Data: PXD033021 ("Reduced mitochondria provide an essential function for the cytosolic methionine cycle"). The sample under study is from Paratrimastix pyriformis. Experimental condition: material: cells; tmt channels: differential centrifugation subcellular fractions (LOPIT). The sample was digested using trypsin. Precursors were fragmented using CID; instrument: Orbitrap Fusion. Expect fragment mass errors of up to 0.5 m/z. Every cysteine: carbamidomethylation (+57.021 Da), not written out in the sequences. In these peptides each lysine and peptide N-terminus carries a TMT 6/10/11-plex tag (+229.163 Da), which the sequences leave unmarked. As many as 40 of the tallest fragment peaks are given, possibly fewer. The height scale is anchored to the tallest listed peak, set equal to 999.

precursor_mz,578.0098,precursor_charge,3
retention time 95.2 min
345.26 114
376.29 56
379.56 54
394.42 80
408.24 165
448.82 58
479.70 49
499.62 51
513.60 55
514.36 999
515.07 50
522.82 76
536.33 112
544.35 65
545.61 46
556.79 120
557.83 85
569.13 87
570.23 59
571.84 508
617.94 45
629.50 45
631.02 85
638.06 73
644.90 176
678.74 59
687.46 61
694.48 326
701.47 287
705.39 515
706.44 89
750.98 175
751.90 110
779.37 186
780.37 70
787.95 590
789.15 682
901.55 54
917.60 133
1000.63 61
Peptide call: DIKPDNFLVGR (confident, 99%)
Formula: C73[13C]8H132N18[15N]2O21; Calculated mass: 1731.0085 Da; Precursor mass error: -0.5 ppm; Bond coverage: 8 of 10; Protein: non-specific serine/threonine protein kinase (PAPYR_1101, A0ABQ8UTK6); Residues: 168-178; Measured neutral mass: 1731.008 Da
Peak identities: b_5(2+) at 514.36; y_6 at 705.39; y_10(2+) at 694.48; b_8(2+) at 701.47; b_10(2+) at 779.37; b_7(2+) at 644.90; b_9(2+) at 750.98; b_3(2+) at 408.24; y_8 at 917.60; b_1 at 345.26; y_6+i at 706.44; y_9(2+) at 638.06